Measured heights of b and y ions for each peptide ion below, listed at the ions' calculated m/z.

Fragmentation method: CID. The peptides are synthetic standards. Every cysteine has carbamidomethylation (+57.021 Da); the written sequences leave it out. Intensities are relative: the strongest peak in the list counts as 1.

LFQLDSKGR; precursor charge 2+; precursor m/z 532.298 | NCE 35
(175.119;0.03) (y1)
(224.137;0.05) (y4^2+)
(232.140;0.11) (y2)
(261.160;0.20) (b2)
(281.651;0.01) (y5^2+)
(338.193;0.01) (y6^2+)
(360.235;0.07) (y3)
(389.218;0.34) (b3)
(402.222;0.48) (y7^2+)
(445.243;0.01) (b8^2+)
(447.267;0.45) (y4)
(475.756;0.88) (y8^2+)
(502.302;0.11) (b4)
(562.294;0.70) (y5)
(617.329;0.08) (b5)
(675.378;1.00) (y6)
(704.361;0.03) (b6)
(803.437;0.86) (y7)
(832.456;0.05) (b7)
(889.478;0.06) (b8)
(950.505;0.04) (y8)

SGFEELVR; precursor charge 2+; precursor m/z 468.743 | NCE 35
(145.061;0.02) (b2)
(175.119;0.15) (y1)
(274.187;0.24) (y2)
(292.129;0.19) (b3)
(323.182;0.01) (y5^2+)
(387.271;0.25) (y3)
(396.716;1.00) (y6^2+)
(421.172;0.19) (b4)
(425.227;0.03) (y7^2+)
(516.314;0.51) (y4)
(550.214;0.10) (b5)
(645.357;0.87) (y5)
(663.298;0.13) (b6)
(762.367;0.19) (b7)
(792.425;0.18) (y6)
(849.446;0.03) (y7)

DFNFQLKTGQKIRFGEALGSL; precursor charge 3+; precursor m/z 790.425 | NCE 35
(263.103;0.03) (b2)
(276.155;0.04) (y3)
(377.146;0.06) (b3)
(389.239;0.02) (y4)
(447.229;0.01) (b7^2+)
(460.277;0.02) (y5)
(475.259;0.01) (y9^2+)
(524.214;0.06) (b4)
(526.264;0.01) (b9^2+)
(531.801;0.01) (y10^2+)
(589.319;0.01) (y6)
(590.293;0.01) (b10^2+)
(595.848;0.01) (y11^2+)
(646.341;0.01) (y7)
(652.273;0.05) (b5)
(654.341;0.02) (b11^2+)
(659.878;0.06) (y12^2+)
(688.388;0.03) (y13^2+)
(710.883;0.04) (b12^2+)
(738.912;0.05) (y14^2+)
(765.357;0.07) (b6)
(788.933;0.01) (b13^2+)
(793.409;0.01) (y8)
(802.960;0.05) (y15^2+)
(859.502;0.19) (y16^2+)
(862.468;0.05) (b14^2+)
(890.978;0.05) (b15^2+)
(893.452;0.01) (b7)
(923.531;0.18) (y17^2+)
(949.510;0.06) (y9)
(955.500;0.21) (b16^2+)
(991.018;0.58) (b17^2+)
(994.499;0.03) (b8)
(997.065;0.20) (y18^2+)
(1047.560;1.00) (b18^2+)
(1051.521;0.02) (b9)
(1054.087;0.28) (y19^2+)
(1062.594;0.09) (y10)
(1076.071;0.64) (b19^2+)
(1119.587;0.37) (b20^2+)
(1127.621;0.01) (y20^2+)
(1179.579;0.02) (b10)
(1190.689;0.01) (y11)
(1307.674;0.01) (b11)
(1318.748;0.01) (y12)
(1375.769;0.01) (y13)
(1420.758;0.01) (b12)
(1476.817;0.01) (y14)
(1576.859;0.01) (b13)
(1604.912;0.01) (y15)
(1717.996;0.01) (y16)